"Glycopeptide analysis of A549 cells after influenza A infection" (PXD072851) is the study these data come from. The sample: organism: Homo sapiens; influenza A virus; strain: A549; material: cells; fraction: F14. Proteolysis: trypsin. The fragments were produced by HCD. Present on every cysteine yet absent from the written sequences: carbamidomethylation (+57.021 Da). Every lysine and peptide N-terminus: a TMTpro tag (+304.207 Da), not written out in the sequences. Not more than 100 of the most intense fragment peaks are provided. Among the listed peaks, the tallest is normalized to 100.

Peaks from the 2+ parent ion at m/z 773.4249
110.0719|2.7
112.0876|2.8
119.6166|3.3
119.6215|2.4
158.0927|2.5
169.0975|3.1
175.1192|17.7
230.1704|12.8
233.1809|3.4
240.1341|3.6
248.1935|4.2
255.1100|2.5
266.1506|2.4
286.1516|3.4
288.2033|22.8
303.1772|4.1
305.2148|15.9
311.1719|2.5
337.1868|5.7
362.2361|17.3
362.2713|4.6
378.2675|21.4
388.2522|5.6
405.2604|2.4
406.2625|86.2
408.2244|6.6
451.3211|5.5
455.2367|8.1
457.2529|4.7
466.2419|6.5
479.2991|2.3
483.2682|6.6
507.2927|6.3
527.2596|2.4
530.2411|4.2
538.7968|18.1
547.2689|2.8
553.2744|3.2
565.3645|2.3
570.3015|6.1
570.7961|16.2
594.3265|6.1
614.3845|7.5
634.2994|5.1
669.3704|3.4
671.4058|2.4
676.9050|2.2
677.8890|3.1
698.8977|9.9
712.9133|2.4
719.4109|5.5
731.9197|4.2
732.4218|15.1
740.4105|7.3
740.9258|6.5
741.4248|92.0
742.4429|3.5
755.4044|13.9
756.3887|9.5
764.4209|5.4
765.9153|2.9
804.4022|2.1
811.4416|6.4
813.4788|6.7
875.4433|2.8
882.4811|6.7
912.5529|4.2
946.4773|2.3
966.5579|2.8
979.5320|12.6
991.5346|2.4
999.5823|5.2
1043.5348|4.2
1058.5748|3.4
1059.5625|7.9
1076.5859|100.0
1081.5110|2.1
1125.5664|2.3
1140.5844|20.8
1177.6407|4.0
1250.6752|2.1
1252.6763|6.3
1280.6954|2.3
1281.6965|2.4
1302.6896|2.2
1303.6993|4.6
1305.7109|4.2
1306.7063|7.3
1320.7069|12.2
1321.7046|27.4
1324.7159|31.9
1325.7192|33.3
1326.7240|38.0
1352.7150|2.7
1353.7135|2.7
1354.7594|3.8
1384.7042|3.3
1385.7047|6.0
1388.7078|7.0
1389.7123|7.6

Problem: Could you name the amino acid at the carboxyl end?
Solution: R = arginine.

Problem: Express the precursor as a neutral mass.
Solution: Multiplying (m/z − 1.00728) by 2 gives a neutral mass of 1544.835 Da.

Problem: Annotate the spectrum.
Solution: y1 = 175.1192; y2 = 303.1772; y4 = 547.2689; y5 = 634.2994; y7 = 804.4022; y8 = 875.4433; y9 = 946.4773; y10 = 1043.5348; y11 = 1140.5844; y11++ = 570.7961; b1 = 406.2625; b4 = 671.4058; b5 = 742.4429; b6 = 813.4788; b7 = 912.5529; b8 = 999.5823; y1-NH3 = 158.0927; y2-NH3 = 286.1516; y4-CH4SO = 483.2682; y4-NH3 = 530.2411; y5-CH4SO = 570.3015; y6-CH4SO = 669.3704; y7-CH4SO = 740.4105; y8-CH4SO = 811.4416; y9-CH4SO = 882.4811; y10-CH4SO = 979.5320; y11-CH4SO = 1076.5859; y11-CH4SO++ = 538.7968; b11-H2O = 1353.7135; a1 = 378.2675; precursor-CH4SO++ = 741.4248; precursor-H2O++ = 764.4209; internal PAA = 240.1341; internal PPA = 266.1506; internal PAAA = 311.1719; internal PPAA = 337.1868; internal PPAAA = 408.2244; internal PPAAAV = 507.2927; imm(R-NH3) = 112.0876; intact tag = 305.2148

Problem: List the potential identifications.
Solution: TPPAAAVSPM(ox)QR (99%)

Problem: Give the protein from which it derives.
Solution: Cytospin-A (SPECC1L, Q69YQ0, Homo sapiens), residues 874 to 885.